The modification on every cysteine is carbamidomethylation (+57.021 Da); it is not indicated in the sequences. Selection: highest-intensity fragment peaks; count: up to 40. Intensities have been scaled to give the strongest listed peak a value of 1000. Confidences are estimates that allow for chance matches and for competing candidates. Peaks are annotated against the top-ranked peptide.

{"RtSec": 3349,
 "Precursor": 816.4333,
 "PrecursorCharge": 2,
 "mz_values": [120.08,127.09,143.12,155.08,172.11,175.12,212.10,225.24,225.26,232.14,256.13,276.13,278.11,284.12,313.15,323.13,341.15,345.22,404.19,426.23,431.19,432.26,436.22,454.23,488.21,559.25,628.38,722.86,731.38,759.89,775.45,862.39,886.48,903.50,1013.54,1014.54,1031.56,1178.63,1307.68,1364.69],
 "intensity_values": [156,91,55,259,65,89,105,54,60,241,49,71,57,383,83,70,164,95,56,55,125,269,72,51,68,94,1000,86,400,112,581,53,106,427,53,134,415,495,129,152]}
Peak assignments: 120.08 = immonium F, 127.09 = internal GP-CO, 143.12 = a2, 155.08 = internal GP, 175.12 = y1, 212.10 = internal GPG, 232.14 = y2, 276.13 = internal FQ, 284.12 = internal PGE, 341.15 = internal GPGE, 345.22 = y3, 404.19 = internal FQQ, 426.23 = a5, 431.19 = internal PGEF, 432.26 = y4, 436.22 = b5-H2O, 454.23 = b5, 559.25 = internal PGEFQ, 628.38 = y6, 722.86 = y13-NH3++, 731.38 = y13++, 759.89 = y14++, 775.45 = y7, 886.48 = y8-NH3, 903.50 = y8, 1014.54 = y9-NH3, 1031.56 = y9, 1178.63 = y10, 1307.68 = y11, 1364.69 = y12
Ranking:
1. IGPGEFQQFPVSLGR 99%
Molecular formula: C75H114N20O21; Precursor mass error: +3.2 ppm; Explained intensity: 91%; Backbone bonds with an ion: 13 of 14; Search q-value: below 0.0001; Observed mass: 1630.852 Da; Residues the ladder does not order: P10-V11

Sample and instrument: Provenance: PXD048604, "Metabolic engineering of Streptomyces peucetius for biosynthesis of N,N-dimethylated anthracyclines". In terms of species, the sample is from Streptomyces peucetius subsp. caesius. Digestion: trypsin. Which instrument and fragmentation? Q Exactive HF and HCD.